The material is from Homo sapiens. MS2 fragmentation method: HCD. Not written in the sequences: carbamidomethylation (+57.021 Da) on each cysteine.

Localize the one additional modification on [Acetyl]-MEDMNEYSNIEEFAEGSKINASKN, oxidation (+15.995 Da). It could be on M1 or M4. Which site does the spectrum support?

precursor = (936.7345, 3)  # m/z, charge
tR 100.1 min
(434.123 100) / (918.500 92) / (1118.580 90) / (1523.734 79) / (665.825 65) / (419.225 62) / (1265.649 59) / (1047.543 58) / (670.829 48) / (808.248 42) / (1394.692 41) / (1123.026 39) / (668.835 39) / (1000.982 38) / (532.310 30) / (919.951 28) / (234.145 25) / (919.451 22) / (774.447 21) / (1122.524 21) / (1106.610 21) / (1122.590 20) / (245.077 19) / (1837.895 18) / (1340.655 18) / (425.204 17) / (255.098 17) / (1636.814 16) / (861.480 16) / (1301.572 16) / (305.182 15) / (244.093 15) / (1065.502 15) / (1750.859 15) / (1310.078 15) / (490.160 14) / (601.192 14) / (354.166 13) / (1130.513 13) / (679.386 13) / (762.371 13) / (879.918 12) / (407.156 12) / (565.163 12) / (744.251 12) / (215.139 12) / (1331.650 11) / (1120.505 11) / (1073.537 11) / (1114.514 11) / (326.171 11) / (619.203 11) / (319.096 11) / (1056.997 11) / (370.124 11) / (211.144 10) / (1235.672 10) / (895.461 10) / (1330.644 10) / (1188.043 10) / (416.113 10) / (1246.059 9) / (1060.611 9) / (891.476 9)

There is a fit between b2 at 319.096, b3 at 434.123 and y23 2+ at 1310.078 and M1, and none between b2 at 319.096, b3 at 434.123 and y23 2+ at 1310.078 and M4. Result: site M1, [Acetyl]-M[Oxidation]EDMNEYSNIEEFAEGSKINASKN.

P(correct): 98%
Fragment ions: 434.12 b3, 918.50 y9, 1118.58 y11, 1523.73 y14, 419.23 y4, 1265.65 y12, 1047.54 y10, 808.25 b6, 1394.69 y13, 1123.03 y20 2+ 13C, 1000.98 y18 2+, 919.95 y17 2+ 13C, 919.45 y17 2+, 774.45 y7, 1122.52 y20 2+, 245.08 int. ED, 1837.90 y17, 255.10 b2-CH4SO, 1636.81 y15, 861.48 y8, 1301.57 y23-NH3 2+, 244.09 int. NE, 1065.50 y19 2+, 1750.86 y16, 1310.08 y23 2+, 490.16 int. EDMN, 762.37 y14 2+, 407.16 int. NEY, 565.16 b4, 744.25 b6-CH4SO, 319.10 b2, 1057.00 y19-NH3 2+, 370.12 b3-CH4SO, 1188.04 y21 2+, 416.11 b3-H2O